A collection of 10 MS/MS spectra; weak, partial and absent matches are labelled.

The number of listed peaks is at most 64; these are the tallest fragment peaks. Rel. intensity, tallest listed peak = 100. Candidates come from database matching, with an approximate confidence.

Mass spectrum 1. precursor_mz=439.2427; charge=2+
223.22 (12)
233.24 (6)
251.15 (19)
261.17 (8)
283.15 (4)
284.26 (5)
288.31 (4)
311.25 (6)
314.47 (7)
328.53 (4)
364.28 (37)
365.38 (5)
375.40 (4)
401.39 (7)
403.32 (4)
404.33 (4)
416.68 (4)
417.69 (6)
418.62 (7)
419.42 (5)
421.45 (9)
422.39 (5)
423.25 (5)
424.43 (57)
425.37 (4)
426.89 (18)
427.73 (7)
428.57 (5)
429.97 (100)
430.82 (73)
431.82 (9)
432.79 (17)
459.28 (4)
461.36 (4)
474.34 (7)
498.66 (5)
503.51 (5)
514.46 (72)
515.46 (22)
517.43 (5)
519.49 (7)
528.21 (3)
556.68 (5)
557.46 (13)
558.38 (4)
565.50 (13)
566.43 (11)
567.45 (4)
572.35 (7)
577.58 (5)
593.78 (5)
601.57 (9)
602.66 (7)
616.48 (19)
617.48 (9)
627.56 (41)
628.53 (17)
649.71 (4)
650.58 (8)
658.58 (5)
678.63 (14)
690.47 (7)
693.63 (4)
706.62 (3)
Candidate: unassigned
Precursor neutral mass: 876.471 Da

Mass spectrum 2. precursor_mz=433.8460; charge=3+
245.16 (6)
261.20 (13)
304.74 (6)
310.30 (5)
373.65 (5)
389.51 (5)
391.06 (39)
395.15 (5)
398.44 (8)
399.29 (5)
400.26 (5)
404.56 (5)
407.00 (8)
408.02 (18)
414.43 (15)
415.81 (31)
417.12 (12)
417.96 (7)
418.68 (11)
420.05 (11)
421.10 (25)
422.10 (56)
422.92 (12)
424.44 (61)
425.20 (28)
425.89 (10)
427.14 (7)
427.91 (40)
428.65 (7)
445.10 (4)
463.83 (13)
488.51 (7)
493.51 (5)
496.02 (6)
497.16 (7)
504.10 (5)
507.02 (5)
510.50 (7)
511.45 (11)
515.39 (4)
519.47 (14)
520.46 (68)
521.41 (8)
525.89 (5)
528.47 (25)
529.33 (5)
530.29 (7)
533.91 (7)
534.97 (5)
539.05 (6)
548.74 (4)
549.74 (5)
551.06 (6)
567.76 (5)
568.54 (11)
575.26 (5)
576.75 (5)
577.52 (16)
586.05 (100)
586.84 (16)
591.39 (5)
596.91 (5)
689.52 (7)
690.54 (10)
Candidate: [Acetyl]-SDEEHHFDNK - 35%
Precursor neutral mass: 1298.516 Da
Ion assignments: b2 at 245.16, y2 at 261.20, y9+++ at 391.06, precursor-H2O+++ at 427.91, y7++ at 463.83, b8-H2O++ at 511.45, b8++ at 520.46, y8++ at 528.47, b9++ or y9-NH3++ at 577.52, y9++ at 586.05

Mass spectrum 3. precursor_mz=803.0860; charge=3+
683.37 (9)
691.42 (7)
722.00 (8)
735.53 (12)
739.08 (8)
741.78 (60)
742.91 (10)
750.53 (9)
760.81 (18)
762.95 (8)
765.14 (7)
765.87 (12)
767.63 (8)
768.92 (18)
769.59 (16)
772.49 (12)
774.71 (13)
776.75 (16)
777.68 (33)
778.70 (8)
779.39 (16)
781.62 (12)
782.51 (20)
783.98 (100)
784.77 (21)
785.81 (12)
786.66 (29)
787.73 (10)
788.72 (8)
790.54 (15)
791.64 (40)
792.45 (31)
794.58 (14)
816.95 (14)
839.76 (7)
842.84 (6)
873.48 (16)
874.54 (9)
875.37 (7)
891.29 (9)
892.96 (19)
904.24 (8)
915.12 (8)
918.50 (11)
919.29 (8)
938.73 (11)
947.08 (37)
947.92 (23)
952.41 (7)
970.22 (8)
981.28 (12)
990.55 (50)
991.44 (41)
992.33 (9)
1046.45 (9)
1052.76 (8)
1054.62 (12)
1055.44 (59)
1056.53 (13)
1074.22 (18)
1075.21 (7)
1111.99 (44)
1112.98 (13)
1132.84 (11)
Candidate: unidentified
Precursor neutral mass: 2406.236 Da

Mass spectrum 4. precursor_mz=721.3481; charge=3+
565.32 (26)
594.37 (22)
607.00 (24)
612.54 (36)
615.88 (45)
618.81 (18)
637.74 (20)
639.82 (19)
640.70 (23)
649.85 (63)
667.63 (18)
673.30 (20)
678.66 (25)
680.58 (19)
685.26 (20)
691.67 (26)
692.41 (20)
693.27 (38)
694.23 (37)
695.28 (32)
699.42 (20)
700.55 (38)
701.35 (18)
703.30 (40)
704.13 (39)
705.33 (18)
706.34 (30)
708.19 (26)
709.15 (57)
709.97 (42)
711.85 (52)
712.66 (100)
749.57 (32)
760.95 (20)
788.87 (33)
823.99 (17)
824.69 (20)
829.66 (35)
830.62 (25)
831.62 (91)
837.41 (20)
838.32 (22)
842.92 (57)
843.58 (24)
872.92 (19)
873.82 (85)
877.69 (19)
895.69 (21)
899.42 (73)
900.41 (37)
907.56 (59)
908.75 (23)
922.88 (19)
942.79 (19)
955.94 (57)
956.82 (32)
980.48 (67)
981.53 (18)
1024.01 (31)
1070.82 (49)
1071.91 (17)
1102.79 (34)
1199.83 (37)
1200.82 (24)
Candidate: no confident match
Precursor neutral mass: 2161.022 Da

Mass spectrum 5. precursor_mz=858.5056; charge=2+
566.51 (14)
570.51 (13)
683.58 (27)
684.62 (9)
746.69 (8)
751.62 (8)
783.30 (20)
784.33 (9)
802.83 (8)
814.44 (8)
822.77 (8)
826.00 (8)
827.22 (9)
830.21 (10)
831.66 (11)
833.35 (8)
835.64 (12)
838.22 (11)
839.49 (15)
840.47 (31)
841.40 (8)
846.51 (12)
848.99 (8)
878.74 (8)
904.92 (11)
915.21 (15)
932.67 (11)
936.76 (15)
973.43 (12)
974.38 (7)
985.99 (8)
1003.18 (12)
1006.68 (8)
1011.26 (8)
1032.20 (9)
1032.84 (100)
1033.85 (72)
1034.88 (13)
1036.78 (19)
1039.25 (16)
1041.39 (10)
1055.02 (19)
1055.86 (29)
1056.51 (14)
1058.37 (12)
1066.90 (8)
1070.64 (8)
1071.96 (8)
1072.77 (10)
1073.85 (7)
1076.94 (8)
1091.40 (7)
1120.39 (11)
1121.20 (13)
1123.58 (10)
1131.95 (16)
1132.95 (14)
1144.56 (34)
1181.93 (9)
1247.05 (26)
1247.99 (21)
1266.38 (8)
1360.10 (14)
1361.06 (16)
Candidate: unidentified
Precursor neutral mass: 1714.997 Da

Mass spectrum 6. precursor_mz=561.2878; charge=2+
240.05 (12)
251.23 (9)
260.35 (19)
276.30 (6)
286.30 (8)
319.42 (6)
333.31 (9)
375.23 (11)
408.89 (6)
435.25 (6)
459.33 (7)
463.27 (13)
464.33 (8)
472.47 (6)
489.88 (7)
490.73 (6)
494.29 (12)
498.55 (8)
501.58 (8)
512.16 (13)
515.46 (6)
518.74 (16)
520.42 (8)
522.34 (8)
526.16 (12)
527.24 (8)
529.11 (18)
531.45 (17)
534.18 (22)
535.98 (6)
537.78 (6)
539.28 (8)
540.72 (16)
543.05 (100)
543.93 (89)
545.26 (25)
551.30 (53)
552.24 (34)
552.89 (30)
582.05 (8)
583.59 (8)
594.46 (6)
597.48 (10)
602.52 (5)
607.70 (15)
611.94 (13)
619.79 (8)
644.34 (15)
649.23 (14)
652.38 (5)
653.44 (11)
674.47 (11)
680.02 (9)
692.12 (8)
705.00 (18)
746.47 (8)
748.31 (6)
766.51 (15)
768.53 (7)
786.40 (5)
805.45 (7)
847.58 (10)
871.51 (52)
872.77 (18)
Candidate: no reliable match
Precursor neutral mass: 1120.561 Da

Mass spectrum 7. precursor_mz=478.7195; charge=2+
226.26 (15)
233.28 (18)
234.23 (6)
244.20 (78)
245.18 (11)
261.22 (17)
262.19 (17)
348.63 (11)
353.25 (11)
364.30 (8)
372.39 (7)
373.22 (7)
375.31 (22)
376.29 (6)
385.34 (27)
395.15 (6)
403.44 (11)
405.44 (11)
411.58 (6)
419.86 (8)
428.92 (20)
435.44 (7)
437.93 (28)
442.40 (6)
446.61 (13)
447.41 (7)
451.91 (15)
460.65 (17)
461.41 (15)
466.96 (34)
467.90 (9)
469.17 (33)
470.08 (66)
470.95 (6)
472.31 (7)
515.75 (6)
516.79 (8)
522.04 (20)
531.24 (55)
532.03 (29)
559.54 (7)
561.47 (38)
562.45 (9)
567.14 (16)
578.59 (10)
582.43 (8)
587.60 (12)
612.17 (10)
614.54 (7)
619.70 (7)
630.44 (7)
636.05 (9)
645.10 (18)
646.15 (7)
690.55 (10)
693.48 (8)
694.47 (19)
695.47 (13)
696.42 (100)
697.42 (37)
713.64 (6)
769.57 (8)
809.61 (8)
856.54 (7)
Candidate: no reliable match
Precursor neutral mass: 955.424 Da

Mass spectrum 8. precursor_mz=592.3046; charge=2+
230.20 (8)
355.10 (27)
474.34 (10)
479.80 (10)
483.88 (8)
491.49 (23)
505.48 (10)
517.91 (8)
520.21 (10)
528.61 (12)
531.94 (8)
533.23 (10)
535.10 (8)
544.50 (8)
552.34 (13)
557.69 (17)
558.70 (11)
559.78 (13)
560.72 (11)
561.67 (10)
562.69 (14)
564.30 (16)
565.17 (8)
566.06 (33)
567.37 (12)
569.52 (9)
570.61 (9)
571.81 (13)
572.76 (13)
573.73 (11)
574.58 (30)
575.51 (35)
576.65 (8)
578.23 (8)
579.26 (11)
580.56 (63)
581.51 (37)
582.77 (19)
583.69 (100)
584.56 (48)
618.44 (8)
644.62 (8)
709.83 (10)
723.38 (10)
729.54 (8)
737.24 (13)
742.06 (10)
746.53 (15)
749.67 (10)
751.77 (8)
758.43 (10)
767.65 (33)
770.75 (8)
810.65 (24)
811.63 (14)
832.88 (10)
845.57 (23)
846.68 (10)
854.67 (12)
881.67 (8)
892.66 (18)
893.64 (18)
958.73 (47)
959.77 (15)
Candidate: unidentified
Precursor neutral mass: 1182.595 Da

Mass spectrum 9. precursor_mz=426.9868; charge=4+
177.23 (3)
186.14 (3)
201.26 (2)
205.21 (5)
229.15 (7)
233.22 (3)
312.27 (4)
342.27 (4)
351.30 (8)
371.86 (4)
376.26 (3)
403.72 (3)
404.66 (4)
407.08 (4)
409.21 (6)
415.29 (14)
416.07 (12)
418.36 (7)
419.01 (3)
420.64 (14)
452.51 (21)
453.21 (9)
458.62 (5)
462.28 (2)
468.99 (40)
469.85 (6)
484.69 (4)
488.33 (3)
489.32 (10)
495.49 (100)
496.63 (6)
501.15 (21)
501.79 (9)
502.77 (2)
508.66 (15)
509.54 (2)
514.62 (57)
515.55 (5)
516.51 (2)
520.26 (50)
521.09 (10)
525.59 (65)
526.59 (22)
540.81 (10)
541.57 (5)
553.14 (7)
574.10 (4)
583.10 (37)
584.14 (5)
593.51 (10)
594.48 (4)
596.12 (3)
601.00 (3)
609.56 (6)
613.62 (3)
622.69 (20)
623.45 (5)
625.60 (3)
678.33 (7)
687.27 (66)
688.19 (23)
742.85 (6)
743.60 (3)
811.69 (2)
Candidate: FGQEYIRPLLHFGK - 95%
Calculated monoisotopic mass: 1703.9148 Da
Precursor mass error: +2.0 ppm
Protein: glycerol-3-phosphate 1-O-acyltransferase (SELMODRAFT_132845, D8T681)
Residues: 83-96
Organism: Selaginella moellendorffii
Precursor neutral mass: 1703.918 Da
Stretches of unproven order: F1-G2, I6-L10, F12-K14
Ion assignments: b2 at 205.21, y3 at 351.30, y10+++ at 415.29, b11+++ or y11-H2O+++ at 452.51, b4 at 462.28, y4 at 488.33, y12+++ at 501.15, y13+++ or b13+++ at 520.26, y9++ at 540.81, y10++ at 622.69, y11++ at 687.27

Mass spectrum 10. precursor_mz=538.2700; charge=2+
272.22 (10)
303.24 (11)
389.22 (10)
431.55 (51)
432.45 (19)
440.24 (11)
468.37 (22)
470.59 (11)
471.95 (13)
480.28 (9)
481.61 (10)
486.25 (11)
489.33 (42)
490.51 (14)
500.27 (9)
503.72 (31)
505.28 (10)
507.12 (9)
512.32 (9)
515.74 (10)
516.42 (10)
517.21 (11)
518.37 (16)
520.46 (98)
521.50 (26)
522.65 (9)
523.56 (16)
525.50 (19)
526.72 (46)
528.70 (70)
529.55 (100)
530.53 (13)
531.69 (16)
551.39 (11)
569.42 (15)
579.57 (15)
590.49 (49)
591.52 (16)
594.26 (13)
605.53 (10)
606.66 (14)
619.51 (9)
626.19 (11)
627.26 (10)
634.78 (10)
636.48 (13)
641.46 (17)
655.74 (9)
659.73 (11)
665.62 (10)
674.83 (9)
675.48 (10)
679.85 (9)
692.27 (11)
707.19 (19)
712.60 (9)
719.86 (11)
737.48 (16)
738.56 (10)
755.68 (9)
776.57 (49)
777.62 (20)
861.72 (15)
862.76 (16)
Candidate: EGIWTWQR - 70%
Precursor neutral mass: 1074.525 Da
Ion assignments: a3 at 272.22, y2 at 303.24, b4-H2O at 468.37, b4 at 486.25, y3 at 489.33, y3 13C at 490.51, precursor-H2O++ at 529.55, b5-H2O at 569.42, y4 at 590.49, y4 13C at 591.52, y5 at 776.57, y5 13C at 777.62

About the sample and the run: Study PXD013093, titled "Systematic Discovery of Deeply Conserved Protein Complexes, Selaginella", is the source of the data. Derived from Selaginella moellendorffii. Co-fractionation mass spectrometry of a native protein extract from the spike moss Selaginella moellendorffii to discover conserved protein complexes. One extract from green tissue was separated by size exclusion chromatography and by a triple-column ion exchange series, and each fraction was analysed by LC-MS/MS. Proteins were digested with trypsin. Analysis was carried out on Orbitrap Fusion Lumos. The fragment scans are low resolution (about ±0.5 m/z).